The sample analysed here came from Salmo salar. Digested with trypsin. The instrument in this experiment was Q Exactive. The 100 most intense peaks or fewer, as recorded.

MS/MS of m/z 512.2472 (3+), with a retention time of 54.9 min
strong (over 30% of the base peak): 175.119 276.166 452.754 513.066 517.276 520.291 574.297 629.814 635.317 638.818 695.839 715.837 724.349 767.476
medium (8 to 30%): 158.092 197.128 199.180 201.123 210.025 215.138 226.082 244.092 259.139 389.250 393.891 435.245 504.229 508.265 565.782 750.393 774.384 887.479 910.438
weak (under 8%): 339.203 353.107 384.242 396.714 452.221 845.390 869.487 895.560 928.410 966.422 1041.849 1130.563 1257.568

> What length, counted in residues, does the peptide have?
It contains 13 residues.

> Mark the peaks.
y1 175.119
y2 276.166
y3 389.250
y4 520.291
y5 635.317
y7²⁺ 452.754
y8²⁺ 517.276
y9²⁺ 574.297
y10²⁺ 638.818
y11²⁺ 695.839
y12²⁺ 724.349
y1-NH3 158.092
y2-NH3 259.139
y6-NH3 774.384
y7-NH3 887.479
y8-H2O²⁺ 508.265
y9-NH3 1130.563
y9-NH3²⁺ 565.782
y10-H2O²⁺ 629.814
y12-NH3²⁺ 715.837
IT-H2O internal 197.128
IT internal 215.138
NE-H2O internal 226.082
NE internal 244.092

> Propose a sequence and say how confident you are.
SGNENELRDMITR
Confidence: 0.99

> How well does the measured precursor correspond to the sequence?
m/z (calc) = 512.2475; error = -0.5 ppm.

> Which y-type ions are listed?
y1, y2, y3, y4, y5, y7, y8, y9, y10, y11 and y12.

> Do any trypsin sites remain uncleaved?
1 skipped, after R8.

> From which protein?
Alpha-amylase (LOC100136478, A0ABM3EGJ1), residues 89 to 101.